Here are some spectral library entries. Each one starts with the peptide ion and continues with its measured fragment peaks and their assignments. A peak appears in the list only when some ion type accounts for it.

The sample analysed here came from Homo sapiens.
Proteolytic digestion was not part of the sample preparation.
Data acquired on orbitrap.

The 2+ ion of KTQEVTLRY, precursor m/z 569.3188
84.044: 39 E-H2O immonium, 84.082: 999 K-NH3 immonium, 86.097: 182 L/I immonium, 101.072: 45 Q immonium
101.108: 99 a1, 136.076: 142 Y immonium, 182.082: 185 y1, 212.139: 88 b2-H2O
213.124: 33 b2-NH3, 230.113: 48 internal TQ, 230.151: 47 b2, 258.109: 27 internal QE
321.157: 32 y2-NH3, 338.184: 27 y2, 341.184: 13 b3-NH3, 359.157: 27 internal TQE
451.266: 17 y3, 552.315: 147 y4, 560.308: 17 parent-H2O++, 560.808: 60 parent-NH3++
651.383: 191 y5, 780.427: 236 y6, 891.458: 65 y7-NH3, 908.486: 433 y7
991.518: 53 y8-H2O, 992.509: 43 y8-NH3, 1009.535: 620 y8, 1137.623: 440 parent
Confidence in the match: 99%

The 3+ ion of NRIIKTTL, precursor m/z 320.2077
74.061: 65 T immonium, 84.082: 124 K-NH3 immonium, 86.097: 999 L/I immonium, 87.056: 27 a1
132.102: 103 y1, 175.108: 24 internal TT-CO, 185.093: 15 internal TT-H2O, 203.105: 25 internal TT
212.140: 11 internal KT-H2O, 230.151: 13 internal KT, 242.188: 13 internal IK, 254.125: 82 b2-NH3
271.152: 137 b2, 354.731: 12 b6-H2O++, 356.241: 27 a3, 367.212: 20 b3-NH3
384.236: 94 b3, 462.293: 52 y4, 469.327: 36 a4, 497.320: 86 b4
625.411: 63 b5, 809.505: 14 b7-H2O, 827.515: 15 b7
Confidence in the match: 98%